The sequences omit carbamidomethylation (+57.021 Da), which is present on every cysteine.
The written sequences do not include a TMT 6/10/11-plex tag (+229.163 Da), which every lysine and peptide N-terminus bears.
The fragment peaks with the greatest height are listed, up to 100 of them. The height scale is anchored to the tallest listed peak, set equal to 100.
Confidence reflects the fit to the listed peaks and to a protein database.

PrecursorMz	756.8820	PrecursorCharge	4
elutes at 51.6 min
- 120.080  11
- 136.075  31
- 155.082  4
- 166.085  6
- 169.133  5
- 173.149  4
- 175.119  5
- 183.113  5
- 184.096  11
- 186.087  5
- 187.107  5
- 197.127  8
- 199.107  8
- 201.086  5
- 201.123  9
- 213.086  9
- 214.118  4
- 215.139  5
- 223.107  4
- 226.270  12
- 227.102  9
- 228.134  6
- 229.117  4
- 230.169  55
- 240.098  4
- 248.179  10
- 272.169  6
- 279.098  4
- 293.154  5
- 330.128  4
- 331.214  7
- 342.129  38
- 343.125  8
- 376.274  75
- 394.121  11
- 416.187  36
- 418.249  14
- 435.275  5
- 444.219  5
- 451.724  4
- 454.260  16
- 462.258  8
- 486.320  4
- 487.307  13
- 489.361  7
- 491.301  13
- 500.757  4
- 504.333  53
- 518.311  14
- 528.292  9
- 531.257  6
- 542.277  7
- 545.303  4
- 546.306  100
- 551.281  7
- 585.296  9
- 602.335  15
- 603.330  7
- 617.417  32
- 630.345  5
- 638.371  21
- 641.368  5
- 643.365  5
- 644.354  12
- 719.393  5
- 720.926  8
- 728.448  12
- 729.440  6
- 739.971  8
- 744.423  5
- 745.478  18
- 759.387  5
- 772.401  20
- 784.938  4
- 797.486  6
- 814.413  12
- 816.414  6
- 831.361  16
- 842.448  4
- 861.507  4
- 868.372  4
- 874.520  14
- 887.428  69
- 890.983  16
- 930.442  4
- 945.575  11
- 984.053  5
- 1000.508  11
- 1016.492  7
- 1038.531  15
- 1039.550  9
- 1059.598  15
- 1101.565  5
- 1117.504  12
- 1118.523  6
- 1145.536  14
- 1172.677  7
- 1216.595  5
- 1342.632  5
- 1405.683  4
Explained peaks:
- y(1), 376.274
- y(2), 504.333
- y(3), 617.417
- y(4), 745.478
- y(5), 874.520
- y(7), 1059.598
- y(8), 1172.677
- b(1), 331.214
- b(2), 418.249
- b(3), 546.306
- b(4), 643.365
- b(5), 772.401
- b(6), 887.428
- b(7), 1000.508
- b(8), 1101.565
- b(9), 1216.595
- y(2)-H2O, 486.320
- y(2)-NH3, 487.307
- y(4)-NH3, 728.448
- y(18)-NH3 2+, 1118.523
- b(3)-H2O, 528.292
- b(11)-H2O, 1342.632
- a(3), 518.311
- internal-NA, 186.087
- internal-LT-H2O, 197.127
- internal-PE-CO, 199.107
- internal-AE, 201.086
- internal-DL-CO, 201.123
- internal-LT, 215.139
- internal-PE, 227.102
- internal-LN, 228.134
- internal-DL, 229.117
- internal-YD, 279.098
- internal-DDV, 330.128
- internal-PED, 342.129
- internal-YDD, 394.121
- Imm-Y, 136.075
- whole tag, 230.169
Putative peptide: TSQPEDLTDGSYDDVLNAEQLQK (near certain, 99%)
PTMs: only the fixed ones | Formula: C123[13C]8H208N30[15N]2O49 | Calculated mass: 3023.4977 Da | Intensity explained: 59% | Bonds covered: 16 of 22 | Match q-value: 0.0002 | From protein: Armadillo repeat-containing protein 10 (ARMC10, Q8N2F6) | Residues: 78-100 | Observed mass: 3023.499 Da | Order not fixed by the main ion series: G10-V15, N17-A18

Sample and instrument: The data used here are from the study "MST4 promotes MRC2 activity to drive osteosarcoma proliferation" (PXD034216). Sample from Homo sapiens. Experimental condition: strain: SaOS-2; material: osteosarcoma cells; tmt mix: MST4 overexpression and empty vector control, three replicates each. Protein cleavage by trypsin. Mass spectrometer Orbitrap Fusion, fragmentation HCD.